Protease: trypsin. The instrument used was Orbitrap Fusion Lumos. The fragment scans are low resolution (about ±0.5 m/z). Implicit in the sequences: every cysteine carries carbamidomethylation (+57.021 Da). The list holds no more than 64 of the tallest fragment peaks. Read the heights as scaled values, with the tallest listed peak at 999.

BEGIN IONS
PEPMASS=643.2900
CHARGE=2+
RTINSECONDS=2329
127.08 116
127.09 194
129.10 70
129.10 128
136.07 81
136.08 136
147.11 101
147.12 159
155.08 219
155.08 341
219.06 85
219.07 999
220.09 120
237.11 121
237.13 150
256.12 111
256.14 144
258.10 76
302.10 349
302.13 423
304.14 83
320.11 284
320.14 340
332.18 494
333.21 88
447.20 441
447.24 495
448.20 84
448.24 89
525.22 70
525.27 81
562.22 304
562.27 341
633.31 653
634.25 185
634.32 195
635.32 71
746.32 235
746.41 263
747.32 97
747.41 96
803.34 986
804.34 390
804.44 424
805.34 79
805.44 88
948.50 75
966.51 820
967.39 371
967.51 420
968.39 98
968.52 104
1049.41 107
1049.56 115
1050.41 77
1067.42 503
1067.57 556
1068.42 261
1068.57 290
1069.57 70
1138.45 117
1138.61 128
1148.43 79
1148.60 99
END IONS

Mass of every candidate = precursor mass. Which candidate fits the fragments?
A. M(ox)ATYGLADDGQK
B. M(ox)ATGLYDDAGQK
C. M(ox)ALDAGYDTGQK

A fits best. b and y ion matches: 12 for A, 8 for B and 6 for C.

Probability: 99%
Peak assignments: 129.10 -> y1-H2O, 136.08 -> Y immonium, 147.12 -> y1, 219.07 -> b2, 258.10 -> y2-NH3, 302.13 -> b3-H2O, 320.14 -> b3, 332.18 -> y3, 447.24 -> y4, 448.20 -> y4 13C, 525.27 -> y10-H2O²⁺, 562.27 -> y5, 633.31 -> y6, 746.41 -> y7, 747.32 -> y7 13C, 803.34 -> y8, 804.34 -> y8 13C, 948.50 -> y9-H2O, 966.51 -> y9, 967.39 -> y9 13C, 1067.57 -> y10, 1068.42 -> y10 13C, 1138.61 -> y11